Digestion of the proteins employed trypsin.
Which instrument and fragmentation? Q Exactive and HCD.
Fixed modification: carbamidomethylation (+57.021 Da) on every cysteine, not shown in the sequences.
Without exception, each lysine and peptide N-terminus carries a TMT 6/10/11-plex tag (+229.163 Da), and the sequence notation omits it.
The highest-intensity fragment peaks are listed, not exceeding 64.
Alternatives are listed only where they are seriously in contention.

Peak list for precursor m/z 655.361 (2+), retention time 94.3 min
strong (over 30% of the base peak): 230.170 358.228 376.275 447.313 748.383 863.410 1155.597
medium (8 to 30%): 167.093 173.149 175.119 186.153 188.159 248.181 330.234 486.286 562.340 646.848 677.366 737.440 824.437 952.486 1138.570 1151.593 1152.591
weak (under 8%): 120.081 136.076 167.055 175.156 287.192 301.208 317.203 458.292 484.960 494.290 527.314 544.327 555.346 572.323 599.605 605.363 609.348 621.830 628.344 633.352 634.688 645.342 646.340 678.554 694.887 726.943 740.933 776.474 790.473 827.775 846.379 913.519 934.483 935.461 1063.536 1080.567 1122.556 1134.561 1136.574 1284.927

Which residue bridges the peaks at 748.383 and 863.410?
Gap of 115.027 observed, consistent with residue mass 115.027 for aspartate (D).

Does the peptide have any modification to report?
No modifications to list.

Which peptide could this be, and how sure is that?
#1 QQFDDAK (almost certain, 99%)

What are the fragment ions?
376.275 is y1; 447.313 is y2; 562.340 is y3; 677.366 is y4; 824.437 is y5; 952.486 is y6; 358.228 is b1; 486.286 is b2; 633.352 is b3; 748.383 is b4; 863.410 is b5; 544.327 is y3-H2O; 934.483 is y6-H2O; 935.461 is y6-NH3; 846.379 is b5-NH3; 330.234 is a1; 458.292 is a2; 605.363 is a3; 646.848 is precursor-NH3(2+); 120.081 is imm F; 230.170 is whole tag

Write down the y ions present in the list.
y1, y2, y3, y4, y5 and y6.

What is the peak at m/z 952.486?
For m/z 952.486, the assignment is y6: the last 6 residues (QFDDAK), charge 1+.

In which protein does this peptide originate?
PH-interacting protein (PHIP, Q8WWQ0), residues 1056 to 1062.

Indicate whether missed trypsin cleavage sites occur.
Zero.